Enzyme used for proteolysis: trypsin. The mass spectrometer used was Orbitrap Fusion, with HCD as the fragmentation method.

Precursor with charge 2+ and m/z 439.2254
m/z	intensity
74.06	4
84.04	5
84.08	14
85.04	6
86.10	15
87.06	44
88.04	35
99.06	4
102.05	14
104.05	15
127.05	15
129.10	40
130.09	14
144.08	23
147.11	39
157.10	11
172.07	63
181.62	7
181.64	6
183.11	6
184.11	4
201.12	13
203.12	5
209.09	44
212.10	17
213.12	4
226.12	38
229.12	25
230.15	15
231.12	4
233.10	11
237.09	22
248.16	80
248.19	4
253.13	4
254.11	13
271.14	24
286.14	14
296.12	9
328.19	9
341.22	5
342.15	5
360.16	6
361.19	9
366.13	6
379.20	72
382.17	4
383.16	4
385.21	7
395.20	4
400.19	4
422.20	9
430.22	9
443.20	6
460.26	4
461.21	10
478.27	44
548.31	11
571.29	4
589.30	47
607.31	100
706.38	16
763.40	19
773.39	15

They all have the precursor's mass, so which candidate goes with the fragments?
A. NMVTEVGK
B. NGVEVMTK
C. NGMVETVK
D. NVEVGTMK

B, i.e. NGVEVMTK.

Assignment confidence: 99%
Interpreted peaks: 74.06 T immonium; 84.04 E-H2O immonium; 84.08 K-NH3 immonium; 87.06 a1; 102.05 E immonium; 104.05 M immonium; 129.10 y1-H2O; 130.09 y1-NH3; 144.08 a2; 147.11 y1; 157.10 int GV; 172.07 b2; 201.12 int VE-CO; 203.12 int VM-CO; 229.12 int VE; 230.15 y2-H2O; 231.12 int VM; 233.10 int MT; 248.16 y2; 253.13 b3-H2O; 254.11 b3-NH3; 271.14 b3; 286.14 int GVE; 328.19 int VEV; 342.15 int EVM-H2O; 360.16 int EVM; 361.19 y3-H2O; 379.20 y3; 382.17 b4-H2O; 383.16 b4-NH3; 385.21 int GVEV; 400.19 b4; 430.22 p-H2O++; 460.26 y4-H2O; 461.21 int EVMT; 478.27 y4; 589.30 y5-H2O; 607.31 y5; 706.38 y6; 763.40 y7